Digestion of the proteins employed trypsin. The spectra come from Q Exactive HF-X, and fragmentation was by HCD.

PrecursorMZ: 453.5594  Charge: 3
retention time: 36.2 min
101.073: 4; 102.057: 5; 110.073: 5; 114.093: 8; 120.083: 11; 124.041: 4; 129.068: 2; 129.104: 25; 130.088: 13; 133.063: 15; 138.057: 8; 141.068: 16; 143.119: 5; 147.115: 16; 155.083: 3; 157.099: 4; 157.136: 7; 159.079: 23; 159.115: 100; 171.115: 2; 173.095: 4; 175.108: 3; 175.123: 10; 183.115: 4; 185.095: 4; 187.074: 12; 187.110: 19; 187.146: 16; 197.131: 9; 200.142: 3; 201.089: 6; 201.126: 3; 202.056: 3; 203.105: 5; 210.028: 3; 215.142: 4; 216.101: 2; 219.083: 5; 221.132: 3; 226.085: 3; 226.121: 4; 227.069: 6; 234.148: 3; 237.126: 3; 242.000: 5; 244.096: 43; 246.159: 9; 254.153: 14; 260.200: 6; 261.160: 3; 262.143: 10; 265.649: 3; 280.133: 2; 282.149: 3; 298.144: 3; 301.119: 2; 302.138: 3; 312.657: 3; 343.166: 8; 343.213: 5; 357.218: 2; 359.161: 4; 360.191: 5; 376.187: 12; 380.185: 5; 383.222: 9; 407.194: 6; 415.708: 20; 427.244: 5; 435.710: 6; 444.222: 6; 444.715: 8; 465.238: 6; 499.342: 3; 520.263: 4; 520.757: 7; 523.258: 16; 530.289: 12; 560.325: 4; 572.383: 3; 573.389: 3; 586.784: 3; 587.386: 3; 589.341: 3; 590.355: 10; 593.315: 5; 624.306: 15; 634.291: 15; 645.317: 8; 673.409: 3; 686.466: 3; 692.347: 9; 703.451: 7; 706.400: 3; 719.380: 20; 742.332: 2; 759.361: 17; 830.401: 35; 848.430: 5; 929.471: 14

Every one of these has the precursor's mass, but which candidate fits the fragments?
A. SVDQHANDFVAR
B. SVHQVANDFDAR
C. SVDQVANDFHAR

(C)
Matching the b and y ions to the spectrum gives 6 for A, 3 for B and 13 for C.

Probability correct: 0.99
Assignments:
a2: 159.115
y7: 830.401
y7²⁺: 415.708
b2: 187.110
y6: 759.361
y8: 929.471
y4: 530.289
imm F: 120.083
y1: 175.123
y2: 246.159
y3: 383.222
y5: 645.317
int. VDQ: 343.166
y9-NH3²⁺: 520.757
y8²⁺: 465.238
y7-NH3²⁺: 407.194
y6²⁺: 380.185
imm H: 110.073
y9-H2O²⁺: 520.263
imm Q: 101.073
y4²⁺: 265.649
y10²⁺: 586.784
b3: 302.138
y6-NH3: 742.332
int. AND: 301.119